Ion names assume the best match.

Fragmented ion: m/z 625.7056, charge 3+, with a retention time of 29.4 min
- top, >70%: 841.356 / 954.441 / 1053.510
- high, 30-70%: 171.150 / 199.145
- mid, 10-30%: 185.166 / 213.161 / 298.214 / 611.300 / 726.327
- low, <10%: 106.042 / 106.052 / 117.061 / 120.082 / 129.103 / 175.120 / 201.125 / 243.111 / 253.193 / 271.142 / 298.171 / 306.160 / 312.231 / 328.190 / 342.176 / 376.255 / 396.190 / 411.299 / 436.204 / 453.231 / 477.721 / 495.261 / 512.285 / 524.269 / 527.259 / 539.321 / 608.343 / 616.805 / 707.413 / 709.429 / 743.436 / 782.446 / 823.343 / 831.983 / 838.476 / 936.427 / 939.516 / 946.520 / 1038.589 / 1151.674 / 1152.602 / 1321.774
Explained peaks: y3 (376.255), y4 (539.321), y6 (709.429), y7 (838.476), y8 (939.516), y9 (1038.589), y10 (1151.674), y12 (1321.774), y15^2 (782.446), y16^2 (831.983), b2 (213.161), b3 (312.231), y1-H2O (129.103), b8-NH3 (707.413), a2 (185.166)
Assignment: VIVGNAGILVTEAVYTKK
Confidence: highly likely, 90%
Mods: none | Precursor error: +3.9 ppm | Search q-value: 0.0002 | From protein: Diaminopimelate decarboxylase (lysA, A0A4P6HKB5) | Residues: 277-294 | Measured neutral mass: 1874.095 Da
Another precursor seems to contribute: VVVIDDSAFMR, charge 2, m/z 626.33; its peaks: y1 (175.120), b2 (199.145), b3 (298.214), y2 (306.160), b4 (411.299), y3 (453.231), y4 (524.269), y5 (611.300), y6 (726.327), y7 (841.356), y8 (954.441), y9 (1053.510)

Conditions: Recorded for this sample: material: cells; genotype: wild type; treatment: electron donor: ethanol; dose: 20 mM; medium: sulfate basal medium with cobalt and vitamin B12; time: mid-exponential phase. Proteins were cut into peptides with trypsin. The peptide ions were fragmented by HCD; the mass spectrometer was Orbitrap Exploris 480.